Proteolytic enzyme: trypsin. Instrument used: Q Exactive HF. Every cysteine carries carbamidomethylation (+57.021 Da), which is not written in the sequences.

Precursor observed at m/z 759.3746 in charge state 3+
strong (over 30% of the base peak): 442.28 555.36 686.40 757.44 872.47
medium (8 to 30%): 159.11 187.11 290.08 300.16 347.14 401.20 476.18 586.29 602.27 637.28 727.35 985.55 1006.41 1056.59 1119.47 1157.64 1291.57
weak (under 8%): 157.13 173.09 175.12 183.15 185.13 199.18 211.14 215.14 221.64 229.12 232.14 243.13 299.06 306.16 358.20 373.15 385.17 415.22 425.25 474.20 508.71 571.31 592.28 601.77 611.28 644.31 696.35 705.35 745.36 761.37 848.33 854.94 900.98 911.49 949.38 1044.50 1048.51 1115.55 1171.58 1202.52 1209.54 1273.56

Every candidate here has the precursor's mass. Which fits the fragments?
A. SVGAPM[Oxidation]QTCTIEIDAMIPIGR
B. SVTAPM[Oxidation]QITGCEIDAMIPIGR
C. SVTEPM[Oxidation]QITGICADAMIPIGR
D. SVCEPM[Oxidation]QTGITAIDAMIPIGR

Select D (SVCEPM[Oxidation]QTGITAIDAMIPIGR). Count of matched b and y ions: 11 for A, 11 for B, 9 for C and 19 for D.

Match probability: 99%
What each peak is: y4 = 442.28; y8 = 872.47; y6 = 686.40; y7 = 757.44; y5 = 555.36; y9 = 985.55; b4 = 476.18; a2 = 159.11; internal CE = 290.08; y10 = 1056.59; y11 = 1157.64; b3 = 347.14; b10 = 1119.47; b2 = 187.11; internal TAID = 401.20; b12 = 1291.57; internal AID = 300.16; y4-NH3 = 425.25; y4²⁺ = 221.64; internal PM[Oxidation]Q = 373.15; internal PM[Oxidation]QTGI = 644.31; y1 = 175.12; internal IP = 211.14; internal TA = 173.09; b8 = 949.38; y2 = 232.14; b11-H2O = 1202.52; b7 = 848.33; internal IP-CO = 183.15; internal AI-CO = 157.13; internal IT = 215.14; internal PM[Oxidation]QT = 474.20; y17²⁺ = 900.98; internal AI = 185.13; internal ID = 229.12; b12-H2O = 1273.56